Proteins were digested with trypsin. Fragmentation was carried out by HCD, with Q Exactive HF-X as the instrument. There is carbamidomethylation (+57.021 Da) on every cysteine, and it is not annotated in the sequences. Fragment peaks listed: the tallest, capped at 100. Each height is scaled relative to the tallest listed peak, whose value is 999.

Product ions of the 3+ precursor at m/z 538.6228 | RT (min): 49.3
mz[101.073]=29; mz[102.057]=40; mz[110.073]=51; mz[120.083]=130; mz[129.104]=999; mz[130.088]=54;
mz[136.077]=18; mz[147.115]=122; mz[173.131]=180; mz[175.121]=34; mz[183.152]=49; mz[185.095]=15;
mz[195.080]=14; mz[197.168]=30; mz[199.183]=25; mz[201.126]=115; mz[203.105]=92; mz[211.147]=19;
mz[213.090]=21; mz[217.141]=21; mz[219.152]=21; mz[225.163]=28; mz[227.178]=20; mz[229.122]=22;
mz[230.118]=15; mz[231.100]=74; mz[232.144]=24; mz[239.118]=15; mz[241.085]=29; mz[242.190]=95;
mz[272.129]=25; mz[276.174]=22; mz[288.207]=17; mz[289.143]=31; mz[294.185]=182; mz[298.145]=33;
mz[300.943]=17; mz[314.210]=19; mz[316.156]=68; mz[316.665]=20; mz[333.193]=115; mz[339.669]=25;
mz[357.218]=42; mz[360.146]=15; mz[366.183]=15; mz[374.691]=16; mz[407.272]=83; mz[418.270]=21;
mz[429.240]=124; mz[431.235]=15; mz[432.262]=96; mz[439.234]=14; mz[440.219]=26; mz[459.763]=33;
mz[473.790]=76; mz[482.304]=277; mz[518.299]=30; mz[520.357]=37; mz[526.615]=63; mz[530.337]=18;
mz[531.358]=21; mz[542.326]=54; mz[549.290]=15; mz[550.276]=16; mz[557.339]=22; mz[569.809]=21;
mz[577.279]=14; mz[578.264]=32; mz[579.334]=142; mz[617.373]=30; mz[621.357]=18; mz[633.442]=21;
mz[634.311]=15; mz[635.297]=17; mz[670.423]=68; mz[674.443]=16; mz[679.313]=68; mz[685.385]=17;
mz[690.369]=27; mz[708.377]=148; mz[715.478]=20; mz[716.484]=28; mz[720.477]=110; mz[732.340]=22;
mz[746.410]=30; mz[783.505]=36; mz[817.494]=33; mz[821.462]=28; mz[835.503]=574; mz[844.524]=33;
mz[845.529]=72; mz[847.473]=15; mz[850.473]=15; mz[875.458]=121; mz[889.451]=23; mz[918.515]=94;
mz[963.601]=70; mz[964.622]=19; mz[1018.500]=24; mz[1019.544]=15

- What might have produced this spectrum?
  * QESLHTPIEFVTGR	almost certain

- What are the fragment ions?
  a1 = 101.073 | imm(E) = 102.057 | imm(H) = 110.073 | imm(F) = 120.083 | y1 = 175.121 | a2 = 230.118 | y2 = 232.144 | b2-NH3 = 241.085 | b5-H2O++ = 289.143 | b5++ = 298.145 | y3 = 333.193 | b6-H2O++ = 339.669 | y4 = 432.262 | int SLHT = 439.234 | b4-H2O = 440.219 | y8++ = 459.763 | y10-H2O++ = 569.809 | b5-H2O = 577.279 | b5-NH3 = 578.264 | y5 = 579.334 | b6-NH3 = 679.313 | y6-H2O = 690.369 | y6 = 708.377 | y7 = 821.462 | b8-NH3 = 889.451 | y8 = 918.515 | b9-NH3 = 1018.500
Probably mixed in: TEEAILSALK [z=2] - y1 = 147.115 | b2 = 231.100 | b3 = 360.146 | y4 = 418.270 | y5 = 531.358 | y7 = 715.478 | y8 = 844.524